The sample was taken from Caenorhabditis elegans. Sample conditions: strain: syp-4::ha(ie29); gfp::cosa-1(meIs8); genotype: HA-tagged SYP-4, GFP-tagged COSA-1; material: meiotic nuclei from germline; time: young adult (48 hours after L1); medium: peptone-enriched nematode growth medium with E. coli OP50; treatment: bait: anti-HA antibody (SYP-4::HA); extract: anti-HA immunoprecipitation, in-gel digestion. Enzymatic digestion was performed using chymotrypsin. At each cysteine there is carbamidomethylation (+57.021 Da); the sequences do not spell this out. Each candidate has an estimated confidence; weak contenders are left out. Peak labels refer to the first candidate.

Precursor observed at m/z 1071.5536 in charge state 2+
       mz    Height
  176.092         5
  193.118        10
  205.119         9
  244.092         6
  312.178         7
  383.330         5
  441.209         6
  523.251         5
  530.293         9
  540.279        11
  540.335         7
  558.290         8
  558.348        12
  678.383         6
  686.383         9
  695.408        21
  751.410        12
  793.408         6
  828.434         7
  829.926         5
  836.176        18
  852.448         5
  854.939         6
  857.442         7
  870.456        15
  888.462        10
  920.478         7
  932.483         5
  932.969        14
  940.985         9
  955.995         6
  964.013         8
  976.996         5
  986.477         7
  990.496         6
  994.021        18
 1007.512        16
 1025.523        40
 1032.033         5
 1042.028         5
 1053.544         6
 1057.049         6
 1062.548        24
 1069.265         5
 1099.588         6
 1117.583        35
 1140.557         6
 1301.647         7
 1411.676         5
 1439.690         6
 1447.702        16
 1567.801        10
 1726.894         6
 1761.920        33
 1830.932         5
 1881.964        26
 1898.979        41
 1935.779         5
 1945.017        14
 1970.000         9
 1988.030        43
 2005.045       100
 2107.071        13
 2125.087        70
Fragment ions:
ion	m/z
int. DQ	244.09
y2	312.18
b4-H2O	441.21
a5	530.29
b5-H2O	540.28
int. VQRR	540.34
b5	558.29
y5-NH3	678.38
b6	686.38
y5	695.41
y6-NH3	793.41
b8-NH3	857.44
y7-H2O	920.48
y16-H2O++	940.99
b17++	994.02
y17++	1007.51
y8	1025.52
p-H2O++	1062.55
b10	1117.58
y9	1140.56
y12-NH3	1439.69
b13	1447.70
y13-NH3	1567.80
b16	1830.93
y16-NH3	1881.96
y16	1898.98
b17-NH3	1970.00
Potential peptides:
- KDQSVKTSKDSQDVQRRH, 0.99
PTMs: none
Calculated monoisotopic mass: 2141.0937 Da
Precursor error: -0.5 ppm
Bonds covered: 9 of 17
From protein: 26S rRNA (cytosine-C(5))-methyltransferase nsun-1 (nsun-1, Q9TYV5)